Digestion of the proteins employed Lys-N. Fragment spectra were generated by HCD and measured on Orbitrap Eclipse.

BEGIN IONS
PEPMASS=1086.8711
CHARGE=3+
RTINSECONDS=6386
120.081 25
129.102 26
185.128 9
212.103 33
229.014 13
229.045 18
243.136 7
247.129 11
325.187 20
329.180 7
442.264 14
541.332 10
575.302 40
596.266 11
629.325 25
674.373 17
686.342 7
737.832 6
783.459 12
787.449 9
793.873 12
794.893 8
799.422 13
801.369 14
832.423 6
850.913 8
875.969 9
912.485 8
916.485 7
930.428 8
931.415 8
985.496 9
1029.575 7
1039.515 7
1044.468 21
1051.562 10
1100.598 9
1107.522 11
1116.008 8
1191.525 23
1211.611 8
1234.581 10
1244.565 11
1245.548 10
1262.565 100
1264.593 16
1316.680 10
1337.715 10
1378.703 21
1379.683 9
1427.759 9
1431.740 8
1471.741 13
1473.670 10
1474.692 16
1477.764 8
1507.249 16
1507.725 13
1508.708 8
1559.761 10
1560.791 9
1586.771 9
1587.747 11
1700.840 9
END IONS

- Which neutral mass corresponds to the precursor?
  Computed: 3257.591 Da. Method: (m/z − 1.00728) × 3.

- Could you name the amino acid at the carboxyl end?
  Aspartate [D].

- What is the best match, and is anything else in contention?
  KDATNVGDEGGFAPNILENSEALELVKEAID, probability 99%

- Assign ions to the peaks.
  y2 (247.129); y5 (575.302); y6 (674.373); y7 (787.449); y8 (916.485); y9 (1029.575); y10 (1100.598); y12 (1316.680); y14 (1559.761); b6 (629.325); b7 (686.342); b8 (801.369); b9 (930.428); b11 (1044.468); b12 (1191.525); b12^2+ (596.266); b13 (1262.565); b15 (1473.670); b16 (1586.771); b16^2+ (793.873); y6-17^2+ (329.180); b13-18 (1244.565); b13-17 (1245.548); int. AL (185.128); int. PN (212.103); int. PNI (325.187); int. KEAI (442.264); imm(F) (120.081)

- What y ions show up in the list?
  y2, y5, y6, y7, y8, y9, y10, y12 and y14.